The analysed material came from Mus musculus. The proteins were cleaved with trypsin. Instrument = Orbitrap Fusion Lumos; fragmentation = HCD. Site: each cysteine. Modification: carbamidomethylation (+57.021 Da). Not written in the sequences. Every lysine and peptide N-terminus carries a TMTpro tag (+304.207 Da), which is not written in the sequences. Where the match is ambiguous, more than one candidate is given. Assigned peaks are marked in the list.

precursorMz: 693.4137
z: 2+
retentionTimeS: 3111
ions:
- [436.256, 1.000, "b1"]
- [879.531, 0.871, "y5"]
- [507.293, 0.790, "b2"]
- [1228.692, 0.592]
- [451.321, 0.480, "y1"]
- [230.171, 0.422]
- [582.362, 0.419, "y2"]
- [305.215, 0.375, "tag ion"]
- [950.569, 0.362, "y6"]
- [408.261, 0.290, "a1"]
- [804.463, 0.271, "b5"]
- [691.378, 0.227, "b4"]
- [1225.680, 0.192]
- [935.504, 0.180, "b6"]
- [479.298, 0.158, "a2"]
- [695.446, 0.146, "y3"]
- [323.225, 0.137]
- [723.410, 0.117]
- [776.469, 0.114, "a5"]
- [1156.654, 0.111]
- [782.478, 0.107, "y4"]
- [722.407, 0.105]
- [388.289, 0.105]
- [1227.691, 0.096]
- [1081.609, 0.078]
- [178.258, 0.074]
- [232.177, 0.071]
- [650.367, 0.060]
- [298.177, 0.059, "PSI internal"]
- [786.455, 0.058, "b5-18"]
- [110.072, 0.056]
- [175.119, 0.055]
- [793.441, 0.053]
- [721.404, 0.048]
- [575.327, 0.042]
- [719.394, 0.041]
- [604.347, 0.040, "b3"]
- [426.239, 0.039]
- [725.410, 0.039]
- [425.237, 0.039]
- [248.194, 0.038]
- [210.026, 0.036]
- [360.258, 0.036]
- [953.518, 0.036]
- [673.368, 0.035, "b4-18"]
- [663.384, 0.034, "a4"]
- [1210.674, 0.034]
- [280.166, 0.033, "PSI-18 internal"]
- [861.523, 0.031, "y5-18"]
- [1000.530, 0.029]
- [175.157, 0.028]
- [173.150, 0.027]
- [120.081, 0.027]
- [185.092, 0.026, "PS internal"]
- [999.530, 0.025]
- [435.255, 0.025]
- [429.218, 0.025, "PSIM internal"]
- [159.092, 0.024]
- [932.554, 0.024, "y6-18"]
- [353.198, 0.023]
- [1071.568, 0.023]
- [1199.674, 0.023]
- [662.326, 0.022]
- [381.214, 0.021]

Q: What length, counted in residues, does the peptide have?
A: 7 residues.

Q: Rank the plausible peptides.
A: MAPSIMK (confidence 0.99)